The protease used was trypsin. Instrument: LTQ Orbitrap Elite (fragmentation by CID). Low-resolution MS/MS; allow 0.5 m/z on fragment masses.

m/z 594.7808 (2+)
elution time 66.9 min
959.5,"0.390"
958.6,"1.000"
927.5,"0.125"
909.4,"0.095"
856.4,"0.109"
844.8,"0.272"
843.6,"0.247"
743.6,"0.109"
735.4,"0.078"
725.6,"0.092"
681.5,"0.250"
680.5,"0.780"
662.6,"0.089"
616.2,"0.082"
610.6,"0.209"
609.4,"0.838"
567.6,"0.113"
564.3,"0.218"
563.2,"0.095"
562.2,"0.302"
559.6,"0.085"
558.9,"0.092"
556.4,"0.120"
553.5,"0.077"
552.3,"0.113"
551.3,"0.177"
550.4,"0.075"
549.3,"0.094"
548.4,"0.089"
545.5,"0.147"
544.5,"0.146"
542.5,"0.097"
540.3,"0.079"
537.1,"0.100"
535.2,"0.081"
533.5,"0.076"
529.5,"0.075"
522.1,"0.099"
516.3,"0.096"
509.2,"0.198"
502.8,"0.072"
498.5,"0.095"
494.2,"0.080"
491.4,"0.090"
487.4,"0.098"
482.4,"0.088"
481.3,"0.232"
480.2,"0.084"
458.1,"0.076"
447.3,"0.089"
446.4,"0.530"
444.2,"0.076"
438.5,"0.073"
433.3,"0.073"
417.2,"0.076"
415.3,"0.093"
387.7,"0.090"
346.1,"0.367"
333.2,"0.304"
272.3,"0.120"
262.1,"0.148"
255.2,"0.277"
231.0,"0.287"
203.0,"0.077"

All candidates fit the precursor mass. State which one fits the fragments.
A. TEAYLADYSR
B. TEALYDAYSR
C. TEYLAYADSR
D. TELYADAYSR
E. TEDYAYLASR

Selected: E, TEDYAYLASR. Matched b and y ions: 8 for A, 9 for B, 6 for C, 6 for D and 15 for E.

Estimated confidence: 0.99
What each peak is:
a2: 203.0
b2: 231.0
y2: 262.1
y3: 333.2
b3: 346.1
y4: 446.4
y4 13C: 447.3
a4: 481.3
b4: 509.2
y9++: 544.5
b5-H2O: 562.2
b5-H2O 13C: 563.2
y5: 609.4
y5 13C: 610.6
y6: 680.5
y6 13C: 681.5
y7: 843.6
b7: 856.4
b8-H2O: 909.4
b8: 927.5
y8: 958.6
y8 13C: 959.5